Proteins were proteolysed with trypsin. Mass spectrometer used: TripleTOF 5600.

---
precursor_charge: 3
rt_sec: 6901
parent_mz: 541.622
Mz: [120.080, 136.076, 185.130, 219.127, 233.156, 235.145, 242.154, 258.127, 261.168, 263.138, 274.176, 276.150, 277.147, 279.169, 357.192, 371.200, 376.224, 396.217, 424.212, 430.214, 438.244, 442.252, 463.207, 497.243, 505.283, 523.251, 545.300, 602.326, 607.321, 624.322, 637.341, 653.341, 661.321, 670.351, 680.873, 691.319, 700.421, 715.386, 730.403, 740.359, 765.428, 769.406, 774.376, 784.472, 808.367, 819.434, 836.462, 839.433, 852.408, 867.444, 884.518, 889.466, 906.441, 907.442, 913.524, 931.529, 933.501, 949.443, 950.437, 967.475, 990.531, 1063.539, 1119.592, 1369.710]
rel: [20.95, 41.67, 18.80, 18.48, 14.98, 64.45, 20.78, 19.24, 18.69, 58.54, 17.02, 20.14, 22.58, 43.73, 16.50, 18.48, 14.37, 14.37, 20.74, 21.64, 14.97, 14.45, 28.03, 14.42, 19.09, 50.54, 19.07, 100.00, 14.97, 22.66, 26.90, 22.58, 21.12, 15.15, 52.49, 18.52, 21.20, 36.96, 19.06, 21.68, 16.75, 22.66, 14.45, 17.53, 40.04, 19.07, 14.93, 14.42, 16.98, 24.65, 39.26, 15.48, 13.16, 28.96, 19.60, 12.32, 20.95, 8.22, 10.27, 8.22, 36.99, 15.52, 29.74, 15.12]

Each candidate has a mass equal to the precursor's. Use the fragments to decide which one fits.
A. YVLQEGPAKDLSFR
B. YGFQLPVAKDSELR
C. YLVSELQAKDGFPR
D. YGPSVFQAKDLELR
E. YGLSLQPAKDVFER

YVLQEGPAKDLSFR, choice A. Counting the matched b and y ions gives 11 for A, 2 for B, 3 for C, 1 for D and 1 for E.

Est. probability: 0.95
Next best: YVIQEGPAKDLSFR [0.05]
Annotated peaks for the first candidate: 637.341 = y5 | 765.428 = y6 | 836.462 = y7 | 933.501 = y8 | 990.531 = y9 | 1119.592 = y10 | 624.322 = y11^2+ | 680.873 = y12^2+ | 730.403 = y13^2+ | 263.138 = b2 | 376.224 = b3 | 505.283 = y4-NH3 | 819.434 = y7-NH3 | 235.145 = a2 | 120.080 = immonium F | 136.076 = immonium Y